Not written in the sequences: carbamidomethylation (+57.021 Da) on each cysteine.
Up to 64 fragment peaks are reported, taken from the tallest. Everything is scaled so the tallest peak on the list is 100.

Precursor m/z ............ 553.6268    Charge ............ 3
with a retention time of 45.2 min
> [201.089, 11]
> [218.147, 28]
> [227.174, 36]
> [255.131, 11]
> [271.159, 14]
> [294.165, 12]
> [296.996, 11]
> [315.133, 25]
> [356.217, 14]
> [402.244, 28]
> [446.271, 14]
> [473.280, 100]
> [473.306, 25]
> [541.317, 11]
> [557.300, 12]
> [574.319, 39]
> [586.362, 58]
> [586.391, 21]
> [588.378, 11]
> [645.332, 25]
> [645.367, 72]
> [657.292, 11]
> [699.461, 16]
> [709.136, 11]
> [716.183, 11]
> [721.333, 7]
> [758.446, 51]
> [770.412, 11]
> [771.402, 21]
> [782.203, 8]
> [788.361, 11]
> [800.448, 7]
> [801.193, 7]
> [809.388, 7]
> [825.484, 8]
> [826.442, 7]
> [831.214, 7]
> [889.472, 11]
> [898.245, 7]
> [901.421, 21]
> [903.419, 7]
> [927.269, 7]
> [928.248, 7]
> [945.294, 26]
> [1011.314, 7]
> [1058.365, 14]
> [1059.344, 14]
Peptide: LLEALDDMLAQDIAK
Probability correct: 99%
Mods: none; Calculated mass: 1657.8597 Da; Error: -0.7 ppm; Bond coverage: 7 of 14; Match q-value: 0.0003; Protein: EH domain-containing protein 2 (Ehd2, Q8BH64); Protein positions: 378-392; Neutral mass: 1657.859 Da
Matched peaks: {"y6+": 645.37, "y7+": 758.45, "y5+": 574.32, "b2+": 227.17, "y2+": 218.15, "b8+": 901.42, "b3+": 356.22, "y5-NH3+": 557.30, "y8+": 889.47}

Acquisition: Species: Mus musculus. Conditions of this sample: run type: fraction series; material: cardiac mitochondria; extract: SDS-PAGE in-gel tryptic digest. Enzyme used for proteolysis: trypsin. Source instrument: TripleTOF 5600.